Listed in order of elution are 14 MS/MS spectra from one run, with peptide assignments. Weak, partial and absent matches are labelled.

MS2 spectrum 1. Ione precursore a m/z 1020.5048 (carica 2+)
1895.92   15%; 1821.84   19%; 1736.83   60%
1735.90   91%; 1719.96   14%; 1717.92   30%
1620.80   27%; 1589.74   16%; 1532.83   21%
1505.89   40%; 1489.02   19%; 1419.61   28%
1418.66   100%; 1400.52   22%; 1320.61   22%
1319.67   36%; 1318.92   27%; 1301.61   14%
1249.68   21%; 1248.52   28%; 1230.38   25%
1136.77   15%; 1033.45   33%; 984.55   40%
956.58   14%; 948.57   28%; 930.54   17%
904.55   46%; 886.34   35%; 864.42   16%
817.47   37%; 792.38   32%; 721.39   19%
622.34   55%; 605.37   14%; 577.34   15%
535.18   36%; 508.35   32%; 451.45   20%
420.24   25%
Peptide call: [iTRAQ8plex]-DDD[Dehydrated]GQSESQAVNGK[iTRAQ8plex] - 0.70 or [iTRAQ8plex]-DD[Dehydrated]DGQSESQAVNGK[iTRAQ8plex] - 0.10
Same sequence; the site is what is uncertain.
Labelled peaks (first sequence):
ion	m/z
b(1)	420.24
y(1)	451.45
y(2)	508.35
b(2)	535.18
y(3)-NH3	605.37
y(3)	622.34
y(4)	721.39
y(5)	792.38
b(5)	817.47
b(6)-H2O	886.34
b(6)	904.55
b(7)	1033.45
y(8)	1136.77
b(9)-H2O	1230.38
b(9)	1248.52
b(9) iso1	1249.68
b(10)-H2O	1301.61
b(10)	1319.67
b(10) iso1	1320.61
b(11)-H2O	1400.52
b(11)	1418.66
b(11) iso1	1419.61
y(12)	1505.89
b(12)	1532.83
b(13)	1589.74
y(13)	1620.80

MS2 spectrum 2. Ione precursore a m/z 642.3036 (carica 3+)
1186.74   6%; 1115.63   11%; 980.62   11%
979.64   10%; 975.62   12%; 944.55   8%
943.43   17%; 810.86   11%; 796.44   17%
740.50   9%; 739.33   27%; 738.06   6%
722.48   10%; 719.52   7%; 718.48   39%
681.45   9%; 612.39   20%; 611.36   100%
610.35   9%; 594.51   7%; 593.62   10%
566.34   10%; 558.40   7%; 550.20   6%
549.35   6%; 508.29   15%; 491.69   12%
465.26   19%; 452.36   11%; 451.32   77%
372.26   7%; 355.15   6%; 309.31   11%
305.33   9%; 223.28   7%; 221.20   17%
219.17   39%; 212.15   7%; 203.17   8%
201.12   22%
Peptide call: [iTRAQ8plex]-C[Carbamidomethyl]TDDFN[Deamidated]GAQC[Carbamidomethyl]K[iTRAQ8plex] - 0.95
Labelled peaks:
ion	m/z
y(1)	451.32
y(1) iso1	452.36
b(1)	465.26
y(6)++	491.69
b(7)++	558.40
b(2)	566.34
b(8)++	593.62
y(2)	611.36
y(2) iso1	612.39
b(3)	681.45
b(10)++	738.06
y(3)	739.33
y(3) iso1	740.50
b(4)	796.44
b(5)	943.43
b(5) iso1	944.55
b(7)	1115.63

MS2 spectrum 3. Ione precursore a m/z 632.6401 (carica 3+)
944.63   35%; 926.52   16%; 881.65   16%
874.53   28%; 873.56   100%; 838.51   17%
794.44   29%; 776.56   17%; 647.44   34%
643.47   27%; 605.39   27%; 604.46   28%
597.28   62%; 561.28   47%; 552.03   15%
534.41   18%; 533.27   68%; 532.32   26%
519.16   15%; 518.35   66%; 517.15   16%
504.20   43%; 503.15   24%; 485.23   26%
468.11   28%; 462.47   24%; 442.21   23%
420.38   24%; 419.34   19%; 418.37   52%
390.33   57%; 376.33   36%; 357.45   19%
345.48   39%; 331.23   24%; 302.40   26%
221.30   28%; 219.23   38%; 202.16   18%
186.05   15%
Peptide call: [iTRAQ8plex]-LNDM[Oxidation]ASAD[Dehydrated]DGTLQSR - 0.60 or [iTRAQ8plex]-LNDM[Oxidation]AS[Dehydrated]ADDGTLQSR - 0.10 or [iTRAQ8plex]-LNDM[Oxidation]ASADD[Dehydrated]GTLQSR - 0.10 or [iTRAQ8plex]-LNDM[Oxidation]ASADDGT[Dehydrated]LQSR - 0.10
Same sequence; the site is what is uncertain.
Labelled peaks (first sequence):
ion	m/z
y(6)++	331.23
y(3)	390.33
b(1)	418.37
b(1) iso1	419.34
b(2)	532.32
y(11)++ or b(8)-H2O++	552.03
y(5)	604.46
y(6)-H2O	643.47
b(3)	647.44
y(7) or b(4)-H2O	776.56
b(4)	794.44
y(8)	873.56
y(8) iso1	874.53
y(9)-H2O	926.52
y(9)	944.63

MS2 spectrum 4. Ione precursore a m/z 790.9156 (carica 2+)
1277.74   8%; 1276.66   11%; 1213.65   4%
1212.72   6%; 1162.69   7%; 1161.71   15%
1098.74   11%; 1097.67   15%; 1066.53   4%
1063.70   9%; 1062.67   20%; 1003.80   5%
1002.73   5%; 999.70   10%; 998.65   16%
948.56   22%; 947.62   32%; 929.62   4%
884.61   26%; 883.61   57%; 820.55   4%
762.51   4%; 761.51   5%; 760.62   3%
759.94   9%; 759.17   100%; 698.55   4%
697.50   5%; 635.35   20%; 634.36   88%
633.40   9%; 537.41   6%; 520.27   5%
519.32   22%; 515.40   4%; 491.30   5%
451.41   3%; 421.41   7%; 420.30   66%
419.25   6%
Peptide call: [iTRAQ8plex]-DVN[Deamidated]GEM[Oxidation]VLVQR - 0.98
Labelled peaks:
ion	m/z
b(1)	420.30
b(1) iso1	421.41
a(2)	491.30
y(4)	515.40
b(2)	519.32
b(2) iso1	520.27
b(3)	634.36
b(3) iso1	635.35
y(6)	761.51
b(5)	820.55
y(8)-H2O	929.62
y(8)	947.62
y(8) iso1	948.56
y(9)	1062.67
y(9) iso1	1063.70
b(7)	1066.53
y(10)	1161.71

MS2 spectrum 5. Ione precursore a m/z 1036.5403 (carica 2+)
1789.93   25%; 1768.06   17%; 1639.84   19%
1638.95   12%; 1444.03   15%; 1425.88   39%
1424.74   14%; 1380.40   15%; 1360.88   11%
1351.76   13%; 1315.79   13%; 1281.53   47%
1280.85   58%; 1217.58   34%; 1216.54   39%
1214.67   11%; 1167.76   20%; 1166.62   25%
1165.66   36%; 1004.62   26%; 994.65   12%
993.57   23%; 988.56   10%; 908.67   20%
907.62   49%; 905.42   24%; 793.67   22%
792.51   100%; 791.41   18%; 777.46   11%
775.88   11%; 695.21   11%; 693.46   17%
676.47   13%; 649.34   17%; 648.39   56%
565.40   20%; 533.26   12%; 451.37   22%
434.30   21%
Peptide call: [iTRAQ8plex]-EVDEQM[Oxidation]LN[Deamidated]VQNK[iTRAQ8plex] - 0.99
Labelled peaks:
ion	m/z
b(1)	434.30
y(1)	451.37
b(2)	533.26
y(2)	565.40
b(3)	648.39
b(3) iso1	649.34
y(3)-NH3	676.47
y(3)	693.46
b(4)	777.46
y(4)	792.51
y(4) iso1	793.67
b(5)	905.42
y(5)	907.62
y(5) iso1	908.67
b(7)	1165.66
b(7) iso1	1166.62
y(9)	1424.74
y(11)	1638.95

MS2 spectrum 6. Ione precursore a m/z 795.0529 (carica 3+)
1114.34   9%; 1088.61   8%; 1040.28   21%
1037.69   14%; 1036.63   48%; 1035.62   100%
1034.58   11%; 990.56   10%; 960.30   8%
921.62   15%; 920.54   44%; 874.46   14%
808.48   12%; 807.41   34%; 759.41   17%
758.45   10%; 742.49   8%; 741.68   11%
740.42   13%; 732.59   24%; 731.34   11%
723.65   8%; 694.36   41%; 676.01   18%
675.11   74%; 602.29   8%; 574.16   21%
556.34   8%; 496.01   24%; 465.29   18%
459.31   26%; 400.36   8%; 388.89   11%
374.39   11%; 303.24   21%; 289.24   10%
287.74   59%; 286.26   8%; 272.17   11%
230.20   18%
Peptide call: [iTRAQ8plex]-C[Carbamidomethyl]TQIIN[Deamidated]GSVDVDSDDRQR - 0.90
Labelled peaks:
ion	m/z
y(3)++	230.20
y(2)-NH3	286.26
y(4)++	287.74
y(2)	303.24
y(6)++	388.89
y(3)	459.31
b(1)	465.29
y(8)++	496.01
y(4)-H2O	556.34
y(12)++	675.11
b(3)	694.36
y(13)++	732.59
y(6)-H2O	758.45
y(6)-NH3	759.41
b(4)	807.41
b(4) iso1	808.48
y(7)-NH3	874.46
b(5)	920.54
b(5) iso1	921.62
y(17)++	960.30
y(8)	990.56
b(6)	1035.62
b(6) iso1	1036.63
y(9)-NH3	1088.61

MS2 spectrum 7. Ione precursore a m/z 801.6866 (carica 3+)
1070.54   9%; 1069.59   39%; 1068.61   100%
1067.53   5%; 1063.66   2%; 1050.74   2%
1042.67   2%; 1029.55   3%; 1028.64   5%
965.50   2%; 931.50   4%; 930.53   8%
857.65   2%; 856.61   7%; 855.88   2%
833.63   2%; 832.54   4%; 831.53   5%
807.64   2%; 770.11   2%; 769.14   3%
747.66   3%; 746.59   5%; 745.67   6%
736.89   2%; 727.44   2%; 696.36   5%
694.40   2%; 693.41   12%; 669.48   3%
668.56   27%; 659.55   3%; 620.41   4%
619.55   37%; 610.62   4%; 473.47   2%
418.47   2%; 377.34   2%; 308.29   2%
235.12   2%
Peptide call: [iTRAQ8plex]-GSEDYPDPPLPHS[Phospho]YSSDR - 0.40 or [iTRAQ8plex]-GSEDYPDPPLPHSYS[Phospho]SDR - 0.30 or [iTRAQ8plex]-GSEDYPDPPLPHSYSS[Phospho]DR - 0.15
Same sequence; the site is what is uncertain.
Labelled peaks (first sequence):
ion	m/z
y(3)	377.34
y(11)-H3PO4++ or y(10)++	619.55
y(11)-H2O++	659.55
y(11)++	668.56
b(4)	693.41
b(4) iso1	694.40
y(6)-H3PO4	696.36
b(5)	856.61
b(5) iso1	857.65
y(8)-H3PO4	930.53
y(8)	1028.64
y(8) iso1	1029.55
b(7)	1068.61
b(7) iso1	1069.59

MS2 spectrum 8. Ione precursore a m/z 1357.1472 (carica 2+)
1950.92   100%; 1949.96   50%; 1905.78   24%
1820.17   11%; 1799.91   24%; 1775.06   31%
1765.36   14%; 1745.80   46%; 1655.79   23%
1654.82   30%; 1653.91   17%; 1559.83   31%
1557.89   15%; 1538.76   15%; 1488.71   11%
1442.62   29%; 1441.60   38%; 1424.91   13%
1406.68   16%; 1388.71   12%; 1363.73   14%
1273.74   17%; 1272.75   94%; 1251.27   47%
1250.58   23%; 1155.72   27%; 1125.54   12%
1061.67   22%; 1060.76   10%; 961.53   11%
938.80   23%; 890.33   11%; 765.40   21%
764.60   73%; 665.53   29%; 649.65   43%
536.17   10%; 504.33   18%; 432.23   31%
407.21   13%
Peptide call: [iTRAQ8plex]-SSTLAPAQPDGTESEW[Dioxidation]TDVETR - 0.35
Labelled peaks:
ion	m/z
y(4)	504.33
a(4)	665.53
b(5)	764.60
b(5) iso1	765.40
y(7)	938.80
b(8)	1060.76
b(10)	1272.75
b(10) iso1	1273.74
y(12)	1441.60
y(12) iso1	1442.62
y(13)-H2O	1538.76
b(13)	1559.83
y(14)	1653.91
y(17)	1949.96

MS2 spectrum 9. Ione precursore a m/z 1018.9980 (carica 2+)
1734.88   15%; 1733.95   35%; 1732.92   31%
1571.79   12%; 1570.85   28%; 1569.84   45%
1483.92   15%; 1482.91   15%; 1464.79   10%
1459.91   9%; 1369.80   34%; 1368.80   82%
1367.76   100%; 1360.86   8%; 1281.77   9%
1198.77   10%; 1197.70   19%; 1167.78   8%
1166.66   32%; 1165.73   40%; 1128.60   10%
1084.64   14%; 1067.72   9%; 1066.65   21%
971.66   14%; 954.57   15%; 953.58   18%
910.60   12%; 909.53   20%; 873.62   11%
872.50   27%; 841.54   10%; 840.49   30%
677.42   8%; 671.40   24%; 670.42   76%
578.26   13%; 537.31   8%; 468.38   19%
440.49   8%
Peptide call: [iTRAQ8plex]-YSN[Deamidated]SDVIIYVGC[Carbamidomethyl]GER - 0.99
Labelled peaks:
ion	m/z
a(1)	440.49
b(1)	468.38
b(2)-H2O	537.31
y(5)	578.26
b(3)	670.42
b(3) iso1	671.40
y(6)	677.42
y(7)	840.49
y(7) iso1	841.54
b(5)	872.50
b(5) iso1	873.62
y(8) or b(6)-H2O	953.58
b(6)	971.66
y(9)	1066.65
y(9) iso1	1067.72
b(7)	1084.64
y(10)	1165.73
y(10) iso1	1166.66
b(8)	1197.70
b(8) iso1	1198.77
b(9)	1360.86
y(12)	1367.76
y(12) iso1	1368.80
b(10)	1459.91
y(13)-H2O	1464.79
y(13)	1482.91
y(13) iso1	1483.92
y(14)	1569.84
y(14) iso1	1570.85

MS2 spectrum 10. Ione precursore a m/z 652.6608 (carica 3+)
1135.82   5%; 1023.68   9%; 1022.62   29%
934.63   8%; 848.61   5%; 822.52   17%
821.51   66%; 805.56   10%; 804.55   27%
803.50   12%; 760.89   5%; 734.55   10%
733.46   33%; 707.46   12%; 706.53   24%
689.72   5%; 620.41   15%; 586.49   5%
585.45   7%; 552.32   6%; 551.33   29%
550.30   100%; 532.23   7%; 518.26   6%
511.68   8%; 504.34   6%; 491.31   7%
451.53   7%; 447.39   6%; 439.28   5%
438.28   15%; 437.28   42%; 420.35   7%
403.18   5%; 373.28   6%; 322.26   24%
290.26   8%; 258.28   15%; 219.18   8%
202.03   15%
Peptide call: [iTRAQ8plex]-DAELAW[Dioxidation]IDGVLDM[Oxidation]R - 0.90
Labelled peaks:
ion	m/z
y(3)++	219.18
y(2)	322.26
b(1)	420.35
y(3)	437.28
y(3) iso1	438.28
b(2)	491.31
y(4)	550.30
y(4) iso1	551.33
b(3)	620.41
y(6)	706.53
y(6) iso1	707.46
b(4) or y(12)++	733.46
y(7)-H2O	803.50
b(5)	804.55
b(5) iso1	805.56
y(7)	821.51
y(7) iso1	822.52
y(8)	934.63
b(6)	1022.62
b(6) iso1	1023.68
b(7)	1135.82

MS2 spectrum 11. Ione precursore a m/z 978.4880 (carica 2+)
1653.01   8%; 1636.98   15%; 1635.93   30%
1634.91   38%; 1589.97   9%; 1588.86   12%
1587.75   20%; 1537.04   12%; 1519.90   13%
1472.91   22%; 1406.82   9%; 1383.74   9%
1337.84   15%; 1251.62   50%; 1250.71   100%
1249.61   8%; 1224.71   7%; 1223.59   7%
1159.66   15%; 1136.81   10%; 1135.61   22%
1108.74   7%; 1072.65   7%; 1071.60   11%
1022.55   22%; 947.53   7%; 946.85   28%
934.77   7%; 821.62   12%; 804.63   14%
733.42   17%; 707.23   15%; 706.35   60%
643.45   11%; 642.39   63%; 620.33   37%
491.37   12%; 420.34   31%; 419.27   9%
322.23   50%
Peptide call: [iTRAQ8plex]-DAELAW[Dioxidation]IDGVLDM[Oxidation]R - 0.90
Labelled peaks:
ion	m/z
y(2)	322.23
y(3)-H2O	419.27
b(1)	420.34
b(2)	491.37
b(3)	620.33
y(6)	706.35
y(6) iso1	707.23
b(4)	733.42
b(5)	804.63
y(7)	821.62
y(8)	934.77
b(6)	1022.55
b(7)	1135.61
y(10)	1223.59
b(8)	1250.71
b(8) iso1	1251.62
b(10)	1406.82
b(11)	1519.90
y(13)	1537.04
b(12)	1634.91
b(12) iso1	1635.93

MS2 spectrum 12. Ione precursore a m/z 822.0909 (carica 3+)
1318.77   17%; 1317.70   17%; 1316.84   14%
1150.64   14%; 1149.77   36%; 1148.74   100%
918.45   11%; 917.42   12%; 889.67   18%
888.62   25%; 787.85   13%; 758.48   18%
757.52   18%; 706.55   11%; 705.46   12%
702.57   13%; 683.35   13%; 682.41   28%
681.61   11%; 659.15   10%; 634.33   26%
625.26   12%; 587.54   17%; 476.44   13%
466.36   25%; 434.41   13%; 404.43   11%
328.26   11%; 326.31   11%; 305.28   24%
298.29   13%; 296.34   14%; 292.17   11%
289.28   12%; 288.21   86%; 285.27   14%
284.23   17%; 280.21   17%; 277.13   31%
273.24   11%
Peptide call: no reliable match

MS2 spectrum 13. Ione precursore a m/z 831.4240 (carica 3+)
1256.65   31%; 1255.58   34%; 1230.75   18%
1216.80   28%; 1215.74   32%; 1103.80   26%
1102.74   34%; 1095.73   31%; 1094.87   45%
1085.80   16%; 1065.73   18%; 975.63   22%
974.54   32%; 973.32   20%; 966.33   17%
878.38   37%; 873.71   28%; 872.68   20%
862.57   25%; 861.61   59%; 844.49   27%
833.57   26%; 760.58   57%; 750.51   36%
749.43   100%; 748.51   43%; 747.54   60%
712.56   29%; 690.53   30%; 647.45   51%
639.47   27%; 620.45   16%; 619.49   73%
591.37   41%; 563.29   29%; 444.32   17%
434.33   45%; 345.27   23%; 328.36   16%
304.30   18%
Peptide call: [iTRAQ8plex]-EEADEYVDIGALNGVFVLGR and a sodium ion in place of a proton (+21.982 Da), position not fixed by the fragments - 0.90
Labelled peaks:
ion	m/z
y(3)-NH3	328.36
y(3)	345.27
b(1)	434.33
y(4)	444.32
b(2)	563.29
y(5)	591.37
b(8)++	639.47
y(6)	690.53
y(7)	747.54
b(4)	749.43
b(4) iso1	750.51
y(8)-NH3	844.49
y(8)	861.61
y(8) iso1	862.57
y(16)++	872.68
b(13)++	873.71
b(5)	878.38
y(9)	974.54
y(9) iso1	975.63
b(17)-H2O++	1065.73
y(11)	1102.74
y(11) iso1	1103.80
y(12)	1215.74
y(12) iso1	1216.80

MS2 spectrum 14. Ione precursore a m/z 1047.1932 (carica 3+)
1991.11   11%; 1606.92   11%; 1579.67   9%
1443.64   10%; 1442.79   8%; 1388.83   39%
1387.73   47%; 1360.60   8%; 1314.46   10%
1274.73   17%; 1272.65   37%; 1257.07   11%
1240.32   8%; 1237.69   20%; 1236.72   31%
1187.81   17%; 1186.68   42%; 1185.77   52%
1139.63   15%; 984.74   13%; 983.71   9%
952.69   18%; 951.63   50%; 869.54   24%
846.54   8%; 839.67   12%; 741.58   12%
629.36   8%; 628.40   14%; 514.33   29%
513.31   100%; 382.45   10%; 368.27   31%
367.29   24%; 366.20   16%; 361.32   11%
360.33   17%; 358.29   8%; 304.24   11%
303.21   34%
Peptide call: [iTRAQ8plex]-DAFSLLAYSDPW[Dioxidation]NSPVGNQLDPIQR - 0.85
Labelled peaks:
ion	m/z
y(2)	303.21
y(4)	513.31
y(4) iso1	514.33
y(5)	628.40
y(6)	741.58
y(7)	869.54
b(6)	951.63
y(8)	983.71
y(10)	1139.63
b(8)	1185.77
b(8) iso1	1186.68
y(11)	1236.72
y(11) iso1	1237.69
b(20)++	1257.07
b(9)	1272.65
b(21)++	1314.46
y(24)++	1360.60
b(10)	1387.73
b(10) iso1	1388.83

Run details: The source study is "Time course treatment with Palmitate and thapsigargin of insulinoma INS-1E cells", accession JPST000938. Species sampled: Rattus rattus. Recorded for this sample: material: INS-1E insulinoma cells; strain: INS-1E. Cleaved with trypsin. Mass spectrometer LTQ Orbitrap Velos, fragmentation CID. Fragments were measured at unit resolution, so match them within 0.5 m/z.